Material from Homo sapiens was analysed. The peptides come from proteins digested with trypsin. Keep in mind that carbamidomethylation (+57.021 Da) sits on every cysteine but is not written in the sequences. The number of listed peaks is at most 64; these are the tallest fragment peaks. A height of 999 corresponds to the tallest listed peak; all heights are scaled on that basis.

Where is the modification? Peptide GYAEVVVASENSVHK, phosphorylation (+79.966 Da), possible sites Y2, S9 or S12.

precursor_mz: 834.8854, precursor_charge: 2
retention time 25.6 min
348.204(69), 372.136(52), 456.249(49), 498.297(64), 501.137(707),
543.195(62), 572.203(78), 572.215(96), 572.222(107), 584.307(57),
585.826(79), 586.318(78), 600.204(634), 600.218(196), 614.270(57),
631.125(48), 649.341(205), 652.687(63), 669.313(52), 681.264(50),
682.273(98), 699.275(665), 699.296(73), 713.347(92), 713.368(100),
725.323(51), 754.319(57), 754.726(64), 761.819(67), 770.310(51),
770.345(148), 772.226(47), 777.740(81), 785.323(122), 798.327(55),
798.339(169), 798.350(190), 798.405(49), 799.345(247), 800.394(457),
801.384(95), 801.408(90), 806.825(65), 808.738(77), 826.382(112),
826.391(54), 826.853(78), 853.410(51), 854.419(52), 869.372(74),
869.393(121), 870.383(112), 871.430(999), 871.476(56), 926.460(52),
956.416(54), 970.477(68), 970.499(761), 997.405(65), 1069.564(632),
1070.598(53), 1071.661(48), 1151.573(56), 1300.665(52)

Assigned site Y2: GY(ph)AEVVVASENSVHK. b4 at 501.137, y8 at 871.430 and y9 at 970.499: consistent with Y2, not with S9. b4 at 501.137, y8 at 871.430 and y9 at 970.499: consistent with Y2, not with S12.

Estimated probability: 98%
Annotation: {"b4": 501.137, "a5": 572.215, "y5": 584.307, "b5": 600.204, "y12++": 649.341, "b6-H2O": 681.264, "b6": 699.275, "y6": 713.347, "b14++": 761.819, "a7": 770.345, "b7": 798.339, "y7": 800.394, "precursor-NH3++": 826.382, "y8-H2O": 853.410, "y8-H2O isotope": 854.419, "b8": 869.372, "y8": 871.430, "b9": 956.416, "y9": 970.499, "y10": 1069.564}